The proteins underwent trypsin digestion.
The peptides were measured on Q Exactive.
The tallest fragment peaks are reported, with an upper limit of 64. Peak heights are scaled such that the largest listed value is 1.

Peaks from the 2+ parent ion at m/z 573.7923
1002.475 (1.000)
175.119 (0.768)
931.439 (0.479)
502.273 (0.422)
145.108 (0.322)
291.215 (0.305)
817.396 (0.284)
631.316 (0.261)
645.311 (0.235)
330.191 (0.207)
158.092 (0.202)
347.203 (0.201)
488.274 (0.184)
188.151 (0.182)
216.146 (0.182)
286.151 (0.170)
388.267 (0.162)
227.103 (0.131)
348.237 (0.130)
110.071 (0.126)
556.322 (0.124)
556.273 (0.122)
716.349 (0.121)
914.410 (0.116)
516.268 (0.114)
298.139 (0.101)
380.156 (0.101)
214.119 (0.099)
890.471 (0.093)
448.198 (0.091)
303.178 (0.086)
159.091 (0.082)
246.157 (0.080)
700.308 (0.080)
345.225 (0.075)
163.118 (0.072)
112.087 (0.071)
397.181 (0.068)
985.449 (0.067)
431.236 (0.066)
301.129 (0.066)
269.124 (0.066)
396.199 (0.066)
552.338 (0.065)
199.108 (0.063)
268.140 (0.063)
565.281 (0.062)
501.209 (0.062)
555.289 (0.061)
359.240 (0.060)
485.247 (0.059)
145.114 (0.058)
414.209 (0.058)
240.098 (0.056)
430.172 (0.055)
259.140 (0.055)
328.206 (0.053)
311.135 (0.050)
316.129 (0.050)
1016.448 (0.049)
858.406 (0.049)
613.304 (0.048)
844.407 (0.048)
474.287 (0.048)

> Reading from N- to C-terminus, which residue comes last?
Residue: arginine (R).

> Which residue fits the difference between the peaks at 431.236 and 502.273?
For a gap of 71.037, the match is alanine (A), with residue mass 71.037.

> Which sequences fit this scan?
[+144.1021]-ANWEAQQR
Match confidence: 0.99
Not ruled out: nothing close

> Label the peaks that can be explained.
112.087 is imm(R-NH3) | 145.108 is intact tag | 158.092 is y1-NH3+ | 159.091 is imm(W) | 175.119 is y1+ | 188.151 is a1+ | 216.146 is b1+ | 286.151 is y2-NH3+ | 301.129 is NW internal | 303.178 is y2+ | 316.129 is WE internal | 330.191 is b2+ | 414.209 is y3-NH3+ | 430.172 is NWE internal | 431.236 is y3+ | 485.247 is y4-NH3+ | 488.274 is a3+ | 501.209 is NWEA internal | 502.273 is y4+ | 516.268 is b3+ | 565.281 is precursor-NH3++ | 613.304 is y5-H2O+ | 631.316 is y5+ | 645.311 is b4+ | 716.349 is b5+ | 817.396 is y6+ | 844.407 is b6+ | 914.410 is y7-NH3+ | 931.439 is y7+

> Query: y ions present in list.
y1, y2, y3, y4, y5, y6 and y7.